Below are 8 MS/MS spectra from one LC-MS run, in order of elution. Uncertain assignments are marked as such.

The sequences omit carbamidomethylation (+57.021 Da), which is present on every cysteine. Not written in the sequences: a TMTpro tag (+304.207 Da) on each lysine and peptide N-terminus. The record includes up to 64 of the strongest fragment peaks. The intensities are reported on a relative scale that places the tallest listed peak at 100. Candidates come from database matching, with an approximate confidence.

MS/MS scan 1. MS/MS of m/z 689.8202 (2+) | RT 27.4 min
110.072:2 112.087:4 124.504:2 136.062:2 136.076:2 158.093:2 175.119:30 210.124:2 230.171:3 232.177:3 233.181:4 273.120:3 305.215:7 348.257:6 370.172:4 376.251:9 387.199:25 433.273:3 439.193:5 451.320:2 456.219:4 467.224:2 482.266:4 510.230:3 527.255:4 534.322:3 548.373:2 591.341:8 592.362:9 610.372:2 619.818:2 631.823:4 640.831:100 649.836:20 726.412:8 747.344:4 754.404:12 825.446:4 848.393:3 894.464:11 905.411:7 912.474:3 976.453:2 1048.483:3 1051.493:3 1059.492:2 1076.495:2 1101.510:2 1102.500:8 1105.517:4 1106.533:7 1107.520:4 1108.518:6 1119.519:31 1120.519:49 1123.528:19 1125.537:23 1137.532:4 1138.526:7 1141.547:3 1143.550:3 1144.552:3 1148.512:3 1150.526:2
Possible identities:
1) AGTGYAS(ph)PDR - 99%
Peak labels: 112.087 is immonium R-NH3 | 136.076 is immonium Y | 158.093 is y1-NH3 | 175.119 is y1 | 273.120 is y2-NH3 | 305.215 is cleaved tag | 348.257 is a1 | 370.172 is y3-NH3 | 376.251 is b1 | 387.199 is y3 | 433.273 is b2 | 456.219 is y4-H3PO4 | 527.255 is y5-H3PO4 | 534.322 is b3 | 591.341 is b4 | 640.831 is p-H3PO4 2+ | 726.412 is a5 | 747.344 is y7-H3PO4 | 754.404 is b5 | 825.446 is b6 | 848.393 is y8-H3PO4 | 894.464 is b7-H3PO4 | 905.411 is y9-H3PO4

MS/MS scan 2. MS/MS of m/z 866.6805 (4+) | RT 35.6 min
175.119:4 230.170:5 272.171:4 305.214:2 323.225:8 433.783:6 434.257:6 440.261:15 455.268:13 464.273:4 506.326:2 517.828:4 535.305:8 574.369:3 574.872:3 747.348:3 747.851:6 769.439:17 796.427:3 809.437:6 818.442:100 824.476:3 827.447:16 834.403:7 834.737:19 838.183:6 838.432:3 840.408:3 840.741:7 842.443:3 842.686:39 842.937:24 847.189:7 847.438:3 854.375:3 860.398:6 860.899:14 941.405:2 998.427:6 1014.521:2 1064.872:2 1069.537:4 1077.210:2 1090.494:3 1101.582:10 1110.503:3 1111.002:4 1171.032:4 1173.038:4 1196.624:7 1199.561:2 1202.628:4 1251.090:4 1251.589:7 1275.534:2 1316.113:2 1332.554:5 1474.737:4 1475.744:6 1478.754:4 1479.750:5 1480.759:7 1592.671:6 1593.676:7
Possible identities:
1) KEPAITSQNS(ph)PEAREESTSSGNVSNR - 40%
2) KEPAITS(ph)QNSPEAREESTSSGNVSNR - 10%
3) KEPAIT(ph)SQNSPEAREESTSSGNVSNR - 10%
Peak labels (best match): 175.119 is y1 | 305.214 is cleaved tag | 433.783 is b2 2+ | 517.828 is b4 2+ | 574.369 is b5 2+ | 574.872 is b5 2+ isotope | 747.348 is y14 2+ | 860.398 is y16 2+

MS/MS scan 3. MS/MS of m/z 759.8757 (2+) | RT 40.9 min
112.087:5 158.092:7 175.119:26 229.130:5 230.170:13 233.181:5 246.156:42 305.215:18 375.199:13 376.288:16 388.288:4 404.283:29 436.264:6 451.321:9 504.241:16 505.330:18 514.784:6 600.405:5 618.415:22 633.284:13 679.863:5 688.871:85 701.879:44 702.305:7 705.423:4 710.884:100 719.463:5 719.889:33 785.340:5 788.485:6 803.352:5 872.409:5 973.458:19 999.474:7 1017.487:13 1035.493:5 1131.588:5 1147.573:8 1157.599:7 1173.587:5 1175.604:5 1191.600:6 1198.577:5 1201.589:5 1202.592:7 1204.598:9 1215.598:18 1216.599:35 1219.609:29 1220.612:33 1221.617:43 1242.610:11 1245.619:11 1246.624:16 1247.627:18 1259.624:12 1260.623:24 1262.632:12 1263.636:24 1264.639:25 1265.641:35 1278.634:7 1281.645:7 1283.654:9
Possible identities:
1) VTLTS(ph)EEEAR - 99%
Peak labels: 112.087 is immonium R-NH3 | 158.092 is y1-NH3 | 175.119 is y1 | 229.130 is y2-NH3 | 246.156 is y2 | 305.215 is cleaved tag | 375.199 is y3 | 376.288 is a1 | 404.283 is b1 | 504.241 is y4 | 505.330 is b2 | 600.405 is b3-H2O | 618.415 is b3 | 633.284 is y5 | 702.305 is y6-H3PO4 | 710.884 is p-H3PO4 2+ | 719.463 is b4 | 788.485 is b5-H3PO4 | 803.352 is y7-H3PO4 | 1017.487 is y9-H3PO4 | 1175.604 is b8-H3PO4

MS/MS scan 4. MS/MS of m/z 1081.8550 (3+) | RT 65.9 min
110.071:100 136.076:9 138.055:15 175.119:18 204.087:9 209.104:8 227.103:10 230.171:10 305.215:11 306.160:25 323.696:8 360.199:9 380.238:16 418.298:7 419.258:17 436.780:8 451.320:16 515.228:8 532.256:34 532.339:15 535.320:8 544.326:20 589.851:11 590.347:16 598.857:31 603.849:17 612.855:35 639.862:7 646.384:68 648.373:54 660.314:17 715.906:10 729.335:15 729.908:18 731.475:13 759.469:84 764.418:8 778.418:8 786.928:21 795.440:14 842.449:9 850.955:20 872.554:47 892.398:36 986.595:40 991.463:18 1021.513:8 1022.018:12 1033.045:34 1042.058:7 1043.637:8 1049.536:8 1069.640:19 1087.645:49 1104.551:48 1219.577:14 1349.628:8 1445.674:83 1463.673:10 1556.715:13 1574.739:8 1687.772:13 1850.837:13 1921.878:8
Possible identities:
1) NLNIINTHAYNQPEDLVYS(ph)QPEMR - 99%
Peak labels: 110.071 is immonium H | 136.076 is immonium Y | 175.119 is y1 | 209.104 is internal-HA | 227.103 is internal-PE | 305.215 is cleaved tag | 306.160 is y2 | 419.258 is b1 | 515.228 is y4-NH3 | 532.256 is y4 | 532.339 is b2 | 603.849 is b8-H2O 2+ | 612.855 is b8 2+ | 639.862 is b9-NH3 2+ | 646.384 is b3 | 648.373 is b9 2+ | 660.314 is y5 | 729.335 is y6-H3PO4 | 729.908 is b10 2+ | 731.475 is a4 | 759.469 is b4 | 778.418 is b11-NH3 2+ | 786.928 is b11 2+ | 842.449 is b12-NH3 2+ | 850.955 is b12 2+ | 872.554 is b5 | 892.398 is y7-H3PO4 | 986.595 is b6 | 991.463 is y8-H3PO4 | 1021.513 is b15 2+ | 1022.018 is b15 2+ isotope | 1069.640 is b7-H2O | 1087.645 is b7 | 1104.551 is y9-H3PO4 | 1219.577 is y10-H3PO4 | 1445.674 is y12-H3PO4 | 1687.772 is y14-H3PO4 | 1850.837 is y15-H3PO4 | 1921.878 is y16-H3PO4

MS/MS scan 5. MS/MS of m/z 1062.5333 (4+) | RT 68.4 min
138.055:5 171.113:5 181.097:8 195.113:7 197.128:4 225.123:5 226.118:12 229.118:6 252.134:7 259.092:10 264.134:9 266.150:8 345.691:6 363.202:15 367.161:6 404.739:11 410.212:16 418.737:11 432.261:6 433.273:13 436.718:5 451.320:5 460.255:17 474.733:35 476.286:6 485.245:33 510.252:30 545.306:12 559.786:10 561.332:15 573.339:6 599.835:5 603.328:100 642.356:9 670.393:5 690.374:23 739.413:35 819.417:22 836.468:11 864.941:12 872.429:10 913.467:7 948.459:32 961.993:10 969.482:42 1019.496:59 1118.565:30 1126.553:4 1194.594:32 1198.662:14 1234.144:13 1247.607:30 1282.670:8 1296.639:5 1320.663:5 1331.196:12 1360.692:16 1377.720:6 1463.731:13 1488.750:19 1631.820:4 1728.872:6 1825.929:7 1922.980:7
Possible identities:
1) QQEEEAVELQPPPPAPLS(ph)PPPPAPTAPQPPGDPLMSR - 99%
Peak labels: 171.113 is internal-AV | 195.113 is internal-PP | 226.118 is internal-QP | 229.118 is internal-VE | 252.134 is internal-PPG | 259.092 is internal-EE | 266.150 is internal-PPA | 363.202 is internal-PPPA | 367.161 is internal-PPGD | 433.273 is b1 | 436.718 is y8 2+ | 460.255 is internal-PPPPA | 476.286 is internal-PPAPL | 485.245 is y9 2+ | 561.332 is b2 | 573.339 is internal-PPPAPL | 603.328 is y5 | 690.374 is b3 | 819.417 is b4 | 864.941 is y17 2+ | 872.429 is y8 | 913.467 is y18 2+ | 948.459 is b5 | 961.993 is y19 2+ | 969.482 is y9 | 1019.496 is b6 | 1118.565 is b7 | 1194.594 is y11 | 1234.144 is y25-H3PO4 2+ | 1247.607 is b8 | 1282.670 is y26-H3PO4 2+ | 1331.196 is y27-H3PO4 2+ | 1360.692 is b9 | 1463.731 is y14 | 1488.750 is b10 | 1631.820 is y16 | 1728.872 is y17 | 1825.929 is y18 | 1922.980 is y19

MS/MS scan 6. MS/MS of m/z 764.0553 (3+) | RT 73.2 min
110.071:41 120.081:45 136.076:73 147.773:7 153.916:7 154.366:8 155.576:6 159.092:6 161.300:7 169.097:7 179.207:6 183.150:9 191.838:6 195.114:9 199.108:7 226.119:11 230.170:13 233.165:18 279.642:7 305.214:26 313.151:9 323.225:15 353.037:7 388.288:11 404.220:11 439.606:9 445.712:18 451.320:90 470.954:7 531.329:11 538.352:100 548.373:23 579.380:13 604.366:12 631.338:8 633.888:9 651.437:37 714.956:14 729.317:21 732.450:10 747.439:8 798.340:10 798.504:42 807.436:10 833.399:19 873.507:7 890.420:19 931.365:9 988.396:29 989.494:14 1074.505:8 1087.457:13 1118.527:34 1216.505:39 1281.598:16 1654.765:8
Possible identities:
1) S(ph)QESDGVEYIFISK - 99%
Peak labels: 120.081 is immonium F | 136.076 is immonium Y | 305.214 is cleaved tag | 451.320 is y1 | 538.352 is y2 | 631.338 is b3-H3PO4 | 651.437 is y3 | 729.317 is b3 | 798.340 is b4-H2O | 798.504 is y4 | 833.399 is b5-H3PO4 | 890.420 is b6-H3PO4 | 931.365 is b5 | 988.396 is b6 | 989.494 is b7-H3PO4 | 1087.457 is b7 | 1118.527 is b8-H3PO4 | 1216.505 is b8 | 1281.598 is b9-H3PO4

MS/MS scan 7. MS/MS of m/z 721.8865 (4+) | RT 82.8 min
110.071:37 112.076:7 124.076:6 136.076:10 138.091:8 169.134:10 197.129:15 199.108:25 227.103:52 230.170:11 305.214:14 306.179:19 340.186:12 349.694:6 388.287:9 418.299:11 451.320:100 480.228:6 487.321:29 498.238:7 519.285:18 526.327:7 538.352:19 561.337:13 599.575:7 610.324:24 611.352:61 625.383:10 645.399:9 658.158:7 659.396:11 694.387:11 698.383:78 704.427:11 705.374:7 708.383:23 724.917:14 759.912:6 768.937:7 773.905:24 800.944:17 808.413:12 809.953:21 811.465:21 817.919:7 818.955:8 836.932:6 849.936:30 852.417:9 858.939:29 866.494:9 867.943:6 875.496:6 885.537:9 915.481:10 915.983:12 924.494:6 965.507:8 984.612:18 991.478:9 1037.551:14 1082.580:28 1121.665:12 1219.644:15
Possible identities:
1) LS(ph)PTSLVHPVMSTLPELSCK - 95%
Peak labels: 110.071 is immonium H | 169.134 is internal-PV-CO | 197.129 is internal-PV | 199.108 is internal-PT | 227.103 is internal-PE | 305.214 is cleaved tag | 306.179 is y2 2+ | 340.186 is internal-LPE | 349.694 is y3 2+ | 418.299 is b1 | 451.320 is y1 | 487.321 is b2-H3PO4 | 519.285 is y6 2+ | 561.337 is b8-H3PO4 2+ | 610.324 is b8 2+ | 611.352 is y2 | 659.396 is b10-H3PO4 2+ | 698.383 is y3 | 708.383 is b10 2+ | 724.917 is b11-H3PO4 2+ | 773.905 is b11 2+ | 808.413 is b12-H2O 2+ | 811.465 is y4 | 818.955 is b13-H3PO4 2+ | 852.417 is b5-H2O | 858.939 is b13-H2O 2+ | 867.943 is b13 2+ | 875.496 is b14-H3PO4 2+ | 885.537 is b6-H3PO4 | 915.481 is b14-H2O 2+ | 915.983 is b14-H2O 2+ isotope | 924.494 is b14 2+ | 965.507 is b6-H2O | 984.612 is b7-H3PO4 | 1037.551 is y6 | 1082.580 is b7 | 1121.665 is b8-H3PO4 | 1219.644 is b8

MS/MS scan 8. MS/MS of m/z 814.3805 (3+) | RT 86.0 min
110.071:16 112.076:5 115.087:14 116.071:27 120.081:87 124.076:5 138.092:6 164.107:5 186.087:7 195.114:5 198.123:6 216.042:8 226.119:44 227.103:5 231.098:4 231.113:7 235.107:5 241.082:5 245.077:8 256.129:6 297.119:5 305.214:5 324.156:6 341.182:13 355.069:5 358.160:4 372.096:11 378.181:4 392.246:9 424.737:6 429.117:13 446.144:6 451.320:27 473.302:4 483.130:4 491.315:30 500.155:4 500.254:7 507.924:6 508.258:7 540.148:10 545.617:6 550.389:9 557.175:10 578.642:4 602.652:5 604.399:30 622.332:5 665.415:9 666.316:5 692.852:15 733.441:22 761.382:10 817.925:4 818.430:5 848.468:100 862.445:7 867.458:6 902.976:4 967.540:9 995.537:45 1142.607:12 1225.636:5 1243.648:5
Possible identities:
1) SVLEDFFTAT(ph)EGQYQPQP - 80%
2) SVLEDFFTATEGQY(ph)QPQP - 15%
Peak labels (best match): 116.071 is y1 | 120.081 is immonium F | 186.087 is internal-GQ | 226.119 is y2-H2O | 227.103 is y2-NH3 | 245.077 is internal-ED | 305.214 is cleaved tag | 324.156 is y3-NH3 | 341.182 is y3 | 358.160 is internal-LED | 392.246 is b1 | 473.302 is b2-H2O | 491.315 is b2 | 604.399 is b3 | 733.441 is b4 | 848.468 is b5 | 967.540 is a6 | 995.537 is b6 | 1142.607 is b7 | 1225.636 is b8-H2O | 1243.648 is b8

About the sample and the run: Taxonomy: Homo sapiens. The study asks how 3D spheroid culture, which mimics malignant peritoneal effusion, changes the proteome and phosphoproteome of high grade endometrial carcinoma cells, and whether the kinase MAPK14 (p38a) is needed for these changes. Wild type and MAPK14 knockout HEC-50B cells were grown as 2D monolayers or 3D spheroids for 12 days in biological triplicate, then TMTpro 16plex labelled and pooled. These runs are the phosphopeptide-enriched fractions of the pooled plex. Recorded for this sample: strain: HEC-50B; material: cells; time: 12 days culture; extract: phosphopeptides (Fe-NTA enrichment); mixed conditions: wild type and MAPK14 knockout, 2D monolayer and 3D spheroid; fraction: 4. Protease for the digest: trypsin. Fragmentation by HCD; spectra measured on Orbitrap Exploris 480.